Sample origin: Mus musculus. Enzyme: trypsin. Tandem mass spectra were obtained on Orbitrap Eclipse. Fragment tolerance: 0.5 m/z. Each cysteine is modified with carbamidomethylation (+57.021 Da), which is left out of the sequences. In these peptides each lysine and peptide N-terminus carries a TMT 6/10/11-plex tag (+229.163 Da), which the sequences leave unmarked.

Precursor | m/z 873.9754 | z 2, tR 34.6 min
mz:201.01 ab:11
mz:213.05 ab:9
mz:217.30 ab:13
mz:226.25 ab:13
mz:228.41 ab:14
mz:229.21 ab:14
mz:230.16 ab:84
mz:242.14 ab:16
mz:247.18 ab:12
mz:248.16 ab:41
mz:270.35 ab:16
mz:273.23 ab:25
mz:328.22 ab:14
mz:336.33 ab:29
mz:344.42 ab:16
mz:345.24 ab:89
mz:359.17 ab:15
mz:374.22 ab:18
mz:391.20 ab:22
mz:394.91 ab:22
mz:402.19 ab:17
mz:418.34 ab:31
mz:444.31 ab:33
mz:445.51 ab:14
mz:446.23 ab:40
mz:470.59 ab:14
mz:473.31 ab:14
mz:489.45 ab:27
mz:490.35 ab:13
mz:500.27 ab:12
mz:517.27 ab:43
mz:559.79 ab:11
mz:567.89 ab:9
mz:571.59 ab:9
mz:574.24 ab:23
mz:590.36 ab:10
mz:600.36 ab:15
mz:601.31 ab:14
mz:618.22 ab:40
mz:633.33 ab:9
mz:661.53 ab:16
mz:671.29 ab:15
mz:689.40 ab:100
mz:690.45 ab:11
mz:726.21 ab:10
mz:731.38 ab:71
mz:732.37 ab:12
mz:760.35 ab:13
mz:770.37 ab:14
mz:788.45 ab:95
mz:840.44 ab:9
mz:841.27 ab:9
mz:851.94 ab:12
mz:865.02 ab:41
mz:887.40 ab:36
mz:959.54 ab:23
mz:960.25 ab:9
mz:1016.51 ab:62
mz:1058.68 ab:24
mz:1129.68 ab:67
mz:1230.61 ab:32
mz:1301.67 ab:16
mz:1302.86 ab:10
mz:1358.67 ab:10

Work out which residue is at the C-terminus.
R (arginine).

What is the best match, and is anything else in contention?
DTATAVVEIQVSER (prob. 0.99)

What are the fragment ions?
689.40 → b5
788.45 → b6
345.24 → b1
731.38 → y6
1129.68 → y10
1016.51 → b8
517.27 → b3
865.02 → precursor-H2O 2+
618.22 → y5
446.23 → b2
887.40 → b7
1230.61 → y11
418.34 → a2
1058.68 → y9
959.54 → y8
391.20 → y3
374.22 → y3-NH3
1301.67 → y12
671.29 → b5-H2O
600.36 → b4-H2O
473.31 → y4-NH3
770.37 → b6-H2O
760.35 → a6
732.37 → y6 isotope
690.45 → b5 isotope
590.36 → a4
1302.86 → y12 isotope

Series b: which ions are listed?
b1, b2, b3, b5, b6, b7 and b8.

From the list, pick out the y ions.
y3, y5, y6, y8, y9, y10, y11 and y12.